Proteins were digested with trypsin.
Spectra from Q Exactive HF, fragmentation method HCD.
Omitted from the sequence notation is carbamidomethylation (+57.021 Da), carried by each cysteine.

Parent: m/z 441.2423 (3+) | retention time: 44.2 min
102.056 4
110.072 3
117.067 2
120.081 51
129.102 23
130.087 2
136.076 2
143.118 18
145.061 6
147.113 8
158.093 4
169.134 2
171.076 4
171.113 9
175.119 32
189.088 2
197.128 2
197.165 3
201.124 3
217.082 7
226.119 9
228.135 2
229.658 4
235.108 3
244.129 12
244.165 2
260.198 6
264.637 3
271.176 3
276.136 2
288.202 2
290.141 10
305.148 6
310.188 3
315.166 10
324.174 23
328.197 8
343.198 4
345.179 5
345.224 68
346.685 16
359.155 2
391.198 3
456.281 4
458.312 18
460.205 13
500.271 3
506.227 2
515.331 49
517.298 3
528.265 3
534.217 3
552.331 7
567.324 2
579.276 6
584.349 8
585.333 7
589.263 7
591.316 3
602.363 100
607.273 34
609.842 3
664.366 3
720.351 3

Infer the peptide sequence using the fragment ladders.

Precursor neutral mass is 1320.705 Da (m/z 441.2423, charge state 3+).

y ions read from the C-terminal end; the starting point is water plus a proton (19.018):
y1 175.119: +156.101 = R
y2 288.202: +113.083 = L/I
y3 345.224: +57.022 = G
y4 458.312: +113.088 = L/I
y5 515.331: +57.019 = G
y6 602.363: +87.032 = S
Intact peptide (MH+) less the final y ion: 719.35 = residues not identified by this step

From a start of one proton (1.007), the b ions read from the N-terminal end:
b2 217.082: +216.075 = tentatively D + T, or E + S, order unknown
b3 345.179: +128.097 = K
b4 460.205: +115.026 = D
b5 607.273: +147.068 = F
b6 720.351: +113.078 = L/I

These singly charged ions give only part of the sequence: <216.075>KDFLSGLGLR. Any L could be I.

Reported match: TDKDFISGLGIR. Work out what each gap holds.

216.075: TD, 216.075 by calculation
The peptide's calculated mass is 1320.704 Da.

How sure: 0.99
Interpreted peaks: 175.119 [y1] | 288.202 [y2] | 345.224 [y3] | 458.312 [y4] | 229.658 [y4^2] | 515.331 [y5] | 602.363 [y6] | 217.082 [b2] | 345.179 [b3] | 460.205 [b4] | 607.273 [b5] | 720.351 [b6] | 158.093 [y1-NH3] | 271.176 [y2-NH3] | 328.197 [y3-NH3] | 584.349 [y6-H2O] | 585.333 [y6-NH3] | 589.263 [b5-H2O] | 189.088 [a2] | 579.276 [a5] | 117.067 [int. SG-CO] | 143.118 [int. GL-CO] | 145.061 [int. SG] | 171.113 [int. GL] | 201.124 [int. IS] | 228.135 [int. GLG] | 244.129 [int. DK] | 315.166 [int. SGLG] | 359.155 [int. DKD] | 391.198 [int. KDF] | 506.227 [int. DKDF] | 120.081 [imm(F)]